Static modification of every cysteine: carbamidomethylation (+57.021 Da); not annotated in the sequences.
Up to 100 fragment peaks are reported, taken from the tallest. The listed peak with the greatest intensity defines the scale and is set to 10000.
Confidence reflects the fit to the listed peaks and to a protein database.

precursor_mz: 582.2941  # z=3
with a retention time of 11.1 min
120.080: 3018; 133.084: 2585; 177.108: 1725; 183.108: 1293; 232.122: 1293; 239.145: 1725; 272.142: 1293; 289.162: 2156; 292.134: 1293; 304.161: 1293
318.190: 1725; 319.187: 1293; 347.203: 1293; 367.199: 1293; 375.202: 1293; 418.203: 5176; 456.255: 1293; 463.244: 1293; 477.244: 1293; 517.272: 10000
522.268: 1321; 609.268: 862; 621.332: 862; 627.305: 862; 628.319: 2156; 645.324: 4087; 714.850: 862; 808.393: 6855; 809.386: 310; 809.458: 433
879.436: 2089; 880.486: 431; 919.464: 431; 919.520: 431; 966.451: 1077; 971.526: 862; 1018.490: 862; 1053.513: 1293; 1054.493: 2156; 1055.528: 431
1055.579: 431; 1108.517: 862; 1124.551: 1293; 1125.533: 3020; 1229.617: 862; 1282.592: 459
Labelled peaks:
120.080  immonium F
289.162  y3
375.202  int. FGVA
418.203  y4
517.272  y5
522.268  b5
621.332  b6
645.324  y6
808.393  y7
879.436  y8
919.464  b10-H2O
966.451  y9
1053.513  y10
1124.551  y11
Peptide call: GFIFGVASSAYQVEGGR (99%)
Modified residues: none; Formula: C79H117N21O24; Calculated monoisotopic mass: 1743.8580 Da; Precursor error: +1.4 ppm; Share of listed intensity explained: 52%; Observed mass: 1743.860 Da

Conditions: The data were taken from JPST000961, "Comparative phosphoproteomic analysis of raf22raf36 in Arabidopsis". The origin of the sample is Arabidopsis thaliana. Proteolysis was carried out with trypsin. Which instrument? TripleTOF 5600.